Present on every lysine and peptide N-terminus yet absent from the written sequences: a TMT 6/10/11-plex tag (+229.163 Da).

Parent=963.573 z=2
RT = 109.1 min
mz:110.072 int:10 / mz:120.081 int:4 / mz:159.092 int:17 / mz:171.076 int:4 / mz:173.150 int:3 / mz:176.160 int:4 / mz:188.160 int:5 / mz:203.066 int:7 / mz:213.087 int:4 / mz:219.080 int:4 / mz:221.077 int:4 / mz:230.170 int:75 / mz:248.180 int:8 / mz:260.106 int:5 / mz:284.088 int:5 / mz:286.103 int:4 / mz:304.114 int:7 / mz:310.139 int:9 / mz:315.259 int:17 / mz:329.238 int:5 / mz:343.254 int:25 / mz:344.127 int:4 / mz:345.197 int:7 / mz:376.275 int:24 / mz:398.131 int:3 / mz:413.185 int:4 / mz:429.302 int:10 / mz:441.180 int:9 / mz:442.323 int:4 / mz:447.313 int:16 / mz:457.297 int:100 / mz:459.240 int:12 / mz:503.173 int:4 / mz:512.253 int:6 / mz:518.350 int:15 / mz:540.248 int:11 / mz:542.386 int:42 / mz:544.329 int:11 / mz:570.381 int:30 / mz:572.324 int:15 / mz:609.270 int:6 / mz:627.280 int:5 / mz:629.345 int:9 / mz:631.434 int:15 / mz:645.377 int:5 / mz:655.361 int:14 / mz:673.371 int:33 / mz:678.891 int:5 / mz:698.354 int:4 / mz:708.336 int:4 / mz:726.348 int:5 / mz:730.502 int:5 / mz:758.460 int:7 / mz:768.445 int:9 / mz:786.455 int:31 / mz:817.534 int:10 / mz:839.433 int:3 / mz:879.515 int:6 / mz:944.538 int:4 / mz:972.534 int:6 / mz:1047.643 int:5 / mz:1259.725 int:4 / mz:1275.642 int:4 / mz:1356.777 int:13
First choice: INIPPDMVSVLAAK (99%)
Modifications: only the fixed ones
Calculated mass: 1925.1426 Da
Bond coverage: 11 of 13
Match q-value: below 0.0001
Measured neutral mass: 1925.131 Da
Order not fixed by the main ion series: P5-D6, M7-V8
Fragment annotation:
mz:110.072 int:10 n/a / mz:120.081 int:4 n/a / mz:159.092 int:17 n/a / mz:171.076 int:4 n/a / mz:173.150 int:3 n/a / mz:176.160 int:4 n/a / mz:188.160 int:5 n/a / mz:203.066 int:7 n/a / mz:213.087 int:4 int. PD / mz:219.080 int:4 n/a / mz:221.077 int:4 n/a / mz:230.170 int:75 intact tag / mz:248.180 int:8 n/a / mz:260.106 int:5 n/a / mz:284.088 int:5 n/a / mz:286.103 int:4 n/a / mz:304.114 int:7 n/a / mz:310.139 int:9 int. PPD / mz:315.259 int:17 a1 / mz:329.238 int:5 n/a / mz:343.254 int:25 b1 / mz:344.127 int:4 int. PDM / mz:345.197 int:7 n/a / mz:376.275 int:24 y1 / mz:398.131 int:3 n/a / mz:413.185 int:4 n/a / mz:429.302 int:10 a2 / mz:441.180 int:9 int. PPDM / mz:442.323 int:4 n/a / mz:447.313 int:16 y2 / mz:457.297 int:100 b2 / mz:459.240 int:12 n/a / mz:503.173 int:4 n/a / mz:512.253 int:6 n/a / mz:518.350 int:15 y3 / mz:540.248 int:11 int. PPDMV / mz:542.386 int:42 a3 / mz:544.329 int:11 n/a / mz:570.381 int:30 b3 / mz:572.324 int:15 n/a / mz:609.270 int:6 n/a / mz:627.280 int:5 int. PPDMVS / mz:629.345 int:9 n/a / mz:631.434 int:15 y4 / mz:645.377 int:5 n/a / mz:655.361 int:14 n/a / mz:673.371 int:33 n/a / mz:678.891 int:5 y11^2 / mz:698.354 int:4 n/a / mz:708.336 int:4 n/a / mz:726.348 int:5 n/a / mz:730.502 int:5 y5 / mz:758.460 int:7 n/a / mz:768.445 int:9 n/a / mz:786.455 int:31 n/a / mz:817.534 int:10 y6 / mz:839.433 int:3 n/a / mz:879.515 int:6 b6 / mz:944.538 int:4 n/a / mz:972.534 int:6 n/a / mz:1047.643 int:5 y8 / mz:1259.725 int:4 y10 / mz:1275.642 int:4 n/a / mz:1356.777 int:13 y11
Likely interfering peptide: DNLTLWTSDMQGDDS [z=2] - y2 221.08, b2 459.24, b3 572.32, b4 673.37, b5 786.46, b6 972.53, b9 1275.64

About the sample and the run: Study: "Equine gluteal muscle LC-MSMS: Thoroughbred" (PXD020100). The sample was taken from Equus caballus. Sample conditions: strain: Thoroughbred; material: gluteus medius muscle; mixed groups: 5 RER-susceptible and 5 control horses in one TMT11 multiplex. The peptides result from digestion with trypsin. Tandem mass spectra were obtained on Q Exactive HF.